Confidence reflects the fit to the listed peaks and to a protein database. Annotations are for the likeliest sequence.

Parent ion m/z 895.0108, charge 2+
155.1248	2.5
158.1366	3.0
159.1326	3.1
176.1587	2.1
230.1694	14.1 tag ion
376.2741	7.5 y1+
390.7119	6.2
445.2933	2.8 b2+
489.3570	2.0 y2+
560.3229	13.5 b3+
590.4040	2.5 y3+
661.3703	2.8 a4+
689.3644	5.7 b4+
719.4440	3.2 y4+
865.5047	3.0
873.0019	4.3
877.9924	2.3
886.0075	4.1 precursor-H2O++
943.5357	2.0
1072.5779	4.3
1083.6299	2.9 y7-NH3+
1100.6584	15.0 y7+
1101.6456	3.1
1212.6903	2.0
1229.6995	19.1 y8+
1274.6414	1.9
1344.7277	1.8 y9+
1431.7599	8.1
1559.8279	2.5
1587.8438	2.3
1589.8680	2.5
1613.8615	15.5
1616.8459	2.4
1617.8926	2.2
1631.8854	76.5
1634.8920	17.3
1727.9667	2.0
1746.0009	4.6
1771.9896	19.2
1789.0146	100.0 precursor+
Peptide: SK[TMT6plex]DEPQRETLK[TMT6plex] (prob. 0.98)
Molecular formula: C71[13C]8H135N19[15N]2O25
Share of listed intensity explained: 50%
Bonds covered: 7 of 10
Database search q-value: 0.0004
Species: Mus musculus
Neutral mass: 1788.007 Da
Order taken from the database: S1-K2, P5-R7

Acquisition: Sample origin: Mus musculus. The sample: material: brain myelin; mixed conditions: wild type and FA2H knockout at 6, 13 and 17 months. The protease used was trypsin. MS/MS acquired on LTQ Orbitrap Velos. Fragments with a clear isotope pattern were recalculated as singly charged ions.